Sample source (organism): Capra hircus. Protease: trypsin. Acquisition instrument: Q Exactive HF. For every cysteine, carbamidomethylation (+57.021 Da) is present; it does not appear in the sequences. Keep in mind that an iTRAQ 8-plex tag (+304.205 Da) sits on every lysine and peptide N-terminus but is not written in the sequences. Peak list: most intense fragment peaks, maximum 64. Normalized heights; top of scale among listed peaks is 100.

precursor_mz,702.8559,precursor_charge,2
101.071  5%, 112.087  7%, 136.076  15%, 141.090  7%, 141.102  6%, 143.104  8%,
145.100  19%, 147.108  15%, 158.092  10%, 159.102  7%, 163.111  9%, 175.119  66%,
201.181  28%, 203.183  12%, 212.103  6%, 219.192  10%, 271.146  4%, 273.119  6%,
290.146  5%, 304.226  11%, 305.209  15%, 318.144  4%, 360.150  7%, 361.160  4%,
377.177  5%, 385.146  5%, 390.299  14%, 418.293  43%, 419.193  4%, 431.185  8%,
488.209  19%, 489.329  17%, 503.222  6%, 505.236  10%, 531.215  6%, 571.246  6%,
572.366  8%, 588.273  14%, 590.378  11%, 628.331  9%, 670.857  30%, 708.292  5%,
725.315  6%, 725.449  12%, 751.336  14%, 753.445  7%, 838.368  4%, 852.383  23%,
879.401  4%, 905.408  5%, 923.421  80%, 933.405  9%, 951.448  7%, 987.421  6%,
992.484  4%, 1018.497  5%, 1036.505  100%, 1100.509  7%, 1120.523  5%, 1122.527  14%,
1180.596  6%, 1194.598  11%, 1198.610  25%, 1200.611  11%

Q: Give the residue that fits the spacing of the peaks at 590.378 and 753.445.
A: The spacing of 163.067 matches tyrosine (Y), whose residue mass is 163.063.

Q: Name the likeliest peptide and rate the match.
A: IATYM[+15.9949]QSDR
Estimated confidence: very high, 99%
Close rivals: -

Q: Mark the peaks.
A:
| m/z | ion |
|---|---|
| 101.071 | immonium Q |
| 112.087 | immonium R-NH3 |
| 136.076 | immonium Y |
| 158.092 | y1-NH3 |
| 175.119 | y1 |
| 273.119 | y2-NH3 |
| 290.146 | y2 |
| 360.150 | y3-NH3 |
| 377.177 | y3 |
| 390.299 | a1 |
| 418.293 | b1 |
| 488.209 | y4-NH3 |
| 489.329 | b2 |
| 505.236 | y4 |
| 572.366 | b3-H2O |
| 588.273 | y5-CH4SO |
| 590.378 | b3 |
| 670.857 | p-CH4SO++ |
| 725.449 | a4 |
| 751.336 | y6-CH4SO |
| 753.445 | b4 |
| 852.383 | y7-CH4SO |
| 923.421 | y8-CH4SO |
| 987.421 | y8 |

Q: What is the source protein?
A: Glutathione S-transferase (A0A8C2RMX6), residues 210 to 218 (not unique: other genes encoding it, 1).

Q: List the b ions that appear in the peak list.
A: b1, b2, b3 and b4.